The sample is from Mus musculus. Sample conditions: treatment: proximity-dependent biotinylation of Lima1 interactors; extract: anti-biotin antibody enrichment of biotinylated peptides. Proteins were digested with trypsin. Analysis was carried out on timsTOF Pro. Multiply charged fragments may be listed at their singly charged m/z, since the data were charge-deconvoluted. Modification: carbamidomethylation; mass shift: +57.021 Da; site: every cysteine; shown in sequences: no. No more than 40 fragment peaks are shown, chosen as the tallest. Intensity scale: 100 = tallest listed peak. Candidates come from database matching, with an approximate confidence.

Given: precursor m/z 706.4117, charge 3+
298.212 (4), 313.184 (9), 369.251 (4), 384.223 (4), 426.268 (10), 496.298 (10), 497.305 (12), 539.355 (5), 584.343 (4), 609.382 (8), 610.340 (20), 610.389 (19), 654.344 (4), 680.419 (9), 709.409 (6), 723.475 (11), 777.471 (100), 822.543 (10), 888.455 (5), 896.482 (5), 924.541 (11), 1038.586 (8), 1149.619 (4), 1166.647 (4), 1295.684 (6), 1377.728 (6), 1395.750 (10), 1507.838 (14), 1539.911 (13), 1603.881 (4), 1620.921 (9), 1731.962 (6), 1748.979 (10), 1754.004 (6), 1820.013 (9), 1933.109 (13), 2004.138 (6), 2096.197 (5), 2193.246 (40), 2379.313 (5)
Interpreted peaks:
* 298.212 = b3
* 369.251 = b4
* 384.223 = internal ALAQ
* 426.268 = internal LAQL
* 496.298 = y4
* 497.305 = b5
* 609.382 = y5
* 610.389 = b6
* 680.419 = y6
* 723.475 = b7
* 777.471 = y7
* 822.543 = b8
* 924.541 = y8
* 1038.586 = y9
* 1149.619 = y10-NH3
* 1166.647 = y10
* 1295.684 = y11
* 1377.728 = y12-NH3
* 1507.838 = y13
* 1603.881 = y14-NH3
* 1620.921 = y14
* 1731.962 = y15-NH3
* 1748.979 = y15
* 1820.013 = y16
* 1933.109 = y17
* 2004.138 = y18
Leading candidate: IALAQLLVEQNFPAIAIHR (99%)
PTMs: none
Precursor mass error: -1.1 ppm
Share of listed intensity explained: 69%
Cleavages seen: 15 of 18
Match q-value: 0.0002
Protein's organism: Mus musculus
Measured neutral mass: 2116.213 Da
Order not fixed by the main ion series: A16-R19